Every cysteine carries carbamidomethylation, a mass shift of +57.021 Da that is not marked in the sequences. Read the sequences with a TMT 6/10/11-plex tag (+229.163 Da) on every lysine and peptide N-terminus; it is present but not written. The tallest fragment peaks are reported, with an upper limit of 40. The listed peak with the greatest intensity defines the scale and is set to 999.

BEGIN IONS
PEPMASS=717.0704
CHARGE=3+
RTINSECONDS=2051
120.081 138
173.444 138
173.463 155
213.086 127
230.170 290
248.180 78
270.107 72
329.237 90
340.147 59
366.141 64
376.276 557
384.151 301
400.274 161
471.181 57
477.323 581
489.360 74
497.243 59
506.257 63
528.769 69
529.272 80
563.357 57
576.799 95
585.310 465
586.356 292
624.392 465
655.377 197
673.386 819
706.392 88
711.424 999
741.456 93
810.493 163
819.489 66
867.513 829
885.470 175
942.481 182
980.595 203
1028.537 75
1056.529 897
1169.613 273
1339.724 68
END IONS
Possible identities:
- VAWSPDGNLLGVSFTK [confident]
PTMs: only the fixed ones
Elemental formula: C94[13C]8H159N21[15N]2O27
Backbone bonds with an ion: 14 of 15
Observed mass: 2148.189 Da
What each peak is:
ion	m/z
y1	376.276
y2	477.323
y3	624.392
y4	711.424
y5	810.493
y6	867.513
y7	980.595
b1	329.237
b2	400.274
b3	586.356
b4	673.386
b6	885.470
b7	942.481
b8	1056.529
b9	1169.613
b11	1339.724
b4-H2O	655.377
a8	1028.537
PD internal	213.086
PDG internal	270.107
PDGN internal	384.151
Imm-F	120.081
cleaved tag	230.170

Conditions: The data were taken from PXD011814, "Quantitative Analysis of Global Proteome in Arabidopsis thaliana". Species of origin: Arabidopsis thaliana. Sample conditions: material: seedling. For digestion, trypsin was used. Tandem mass spectra were obtained on Q Exactive by means of HCD fragmentation.